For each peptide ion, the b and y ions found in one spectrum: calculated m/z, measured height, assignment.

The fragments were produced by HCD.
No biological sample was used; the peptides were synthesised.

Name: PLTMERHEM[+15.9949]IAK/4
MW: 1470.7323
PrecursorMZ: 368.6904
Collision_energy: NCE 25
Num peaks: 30
147.113 33 y1
211.144 18 b2
218.150 37 y2
289.150 11 b7+++
300.829 10 y7+++
304.160 2 y5++
312.192 8 b3
331.234 20 y3
332.164 18 b8+++
364.692 17 b6++
372.689 3 y6++
381.176 48 b9+++
387.523 6 y9+++
418.870 8 b10+++
421.206 75 y10+++
433.221 30 b7++
442.550 5 b11+++
443.232 2 b4
450.740 8 y7++
458.900 59 y11+++
478.269 10 y4
497.742 33 b8++
515.261 26 y8++
571.260 46 b9++
580.781 78 y9++
607.312 6 y5
627.802 8 b10++
631.305 100 y10++
728.376 5 b6
744.371 1 y6

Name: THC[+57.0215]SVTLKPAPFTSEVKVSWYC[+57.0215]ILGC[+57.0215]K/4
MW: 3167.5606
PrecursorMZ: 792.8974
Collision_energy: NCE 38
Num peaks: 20
147.113 31 y1
239.114 100 b2
307.143 23 y2
364.165 53 y3
399.145 28 b3
477.249 43 y4
486.177 10 b4
548.284 5 b10++
585.245 5 b5
590.333 19 y5
686.293 11 b6
750.364 26 y6
799.377 10 b7
913.427 19 y7
915.450 5 y15++
1037.510 6 y17++
1099.506 11 y8
1186.538 21 y9
1285.607 12 y10
1413.702 5 y11

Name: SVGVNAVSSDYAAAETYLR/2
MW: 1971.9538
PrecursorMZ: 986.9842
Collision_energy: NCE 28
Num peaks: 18
175.119 20 y1
187.108 27 b2
244.129 47 b3
288.203 10 y2
343.198 32 b4
451.266 10 y3
528.278 62 b6
552.314 21 y4
627.346 9 b7
681.357 22 y5
752.394 36 y6
823.431 40 y7
894.468 37 y8
1057.531 28 y9
1172.558 18 y10
1259.590 40 y11
1346.622 100 y12
1445.691 28 y13

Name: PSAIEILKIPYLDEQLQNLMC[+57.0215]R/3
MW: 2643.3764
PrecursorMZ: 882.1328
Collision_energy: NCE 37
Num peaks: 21
175.119 37 y1
185.092 40 b2
256.129 100 b3
335.150 26 y2
369.213 39 b4
466.190 50 y3
498.256 74 b5
579.274 27 y4
611.340 73 b6
693.317 61 y5
724.424 28 b7
821.376 84 y6
852.519 13 b8
934.460 56 y7
965.603 36 b9
1062.518 25 y8
1191.561 39 y9
1306.588 34 y10
1419.672 21 y11
1582.735 12 y12
1679.788 55 y13

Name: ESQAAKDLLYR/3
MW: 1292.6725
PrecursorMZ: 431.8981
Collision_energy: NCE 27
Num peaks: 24
169.595 1 y2++
175.119 14 y1
217.082 3 b2
226.137 7 y3++
282.679 2 y4++
338.182 100 y2
340.192 1 y5++
345.140 1 b3
365.672 1 b7++
404.240 39 y6++
416.178 1 b4
439.758 44 y7++
451.266 92 y3
475.277 81 y8++
487.215 1 b5
539.306 13 y9++
564.350 25 y4
582.822 20 y10++
679.377 45 y5
730.337 2 b7
807.472 7 y6
843.421 1 b8
878.509 3 y7
949.547 2 y8

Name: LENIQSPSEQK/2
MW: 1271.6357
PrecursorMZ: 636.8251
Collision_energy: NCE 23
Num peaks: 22
147.113 8 y1
243.134 49 b2
275.171 13 y2
357.177 60 b3
402.198 1 y7++
404.214 3 y3
458.740 3 y8++
470.261 39 b4
491.246 3 y4
515.762 30 y9++
580.283 10 y10++
588.299 47 y5
598.320 28 b5
675.331 97 y6
685.352 12 b6
803.389 100 y7
869.436 1 b8
916.473 23 y8
998.479 5 b9
1030.516 57 y9
1126.537 5 b10
1159.559 4 y10

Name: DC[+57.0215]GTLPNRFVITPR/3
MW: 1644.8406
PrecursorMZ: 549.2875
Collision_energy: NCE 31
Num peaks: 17
175.119 3 y1
272.172 2 y2
276.065 10 b2
333.086 2 b3
373.219 2 y3
434.134 3 b4
444.774 1 y7++
486.303 5 y4
501.796 2 y8++
550.322 54 y9++
585.372 2 y5
606.864 20 y10++
657.388 17 y11++
685.899 100 y12++
732.440 2 y6
765.914 2 y13++
1099.637 1 y9

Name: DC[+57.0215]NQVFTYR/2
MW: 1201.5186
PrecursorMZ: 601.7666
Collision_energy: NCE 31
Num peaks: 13
175.119 11 y1
276.065 37 b2
338.182 14 y2
390.108 10 b3
439.230 34 y3
518.166 17 b4
544.253 1 y8++
586.298 100 y4
617.235 7 b5
685.367 60 y5
764.303 1 b6
813.425 29 y6
927.468 59 y7

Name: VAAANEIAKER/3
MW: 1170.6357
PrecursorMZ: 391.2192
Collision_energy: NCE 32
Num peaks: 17
171.113 30 b2
175.119 38 y1
242.150 2 b3
252.150 2 y4++
304.162 14 y2
308.692 4 y5++
373.214 6 y6++
430.235 29 y7++
432.257 23 y3
465.754 34 y8++
501.272 33 y9++
503.294 100 y4
536.791 20 y10++
616.378 71 y5
745.420 36 y6
859.463 43 y7
930.500 17 y8

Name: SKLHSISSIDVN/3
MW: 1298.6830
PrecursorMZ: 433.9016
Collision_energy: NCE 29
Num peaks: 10
133.061 100 y1
216.134 6 b2
420.732 13 b8++
466.277 10 b4
477.274 5 b9++
534.788 42 b10++
666.393 7 b6
753.425 5 b7
840.457 14 b8
1068.568 30 b10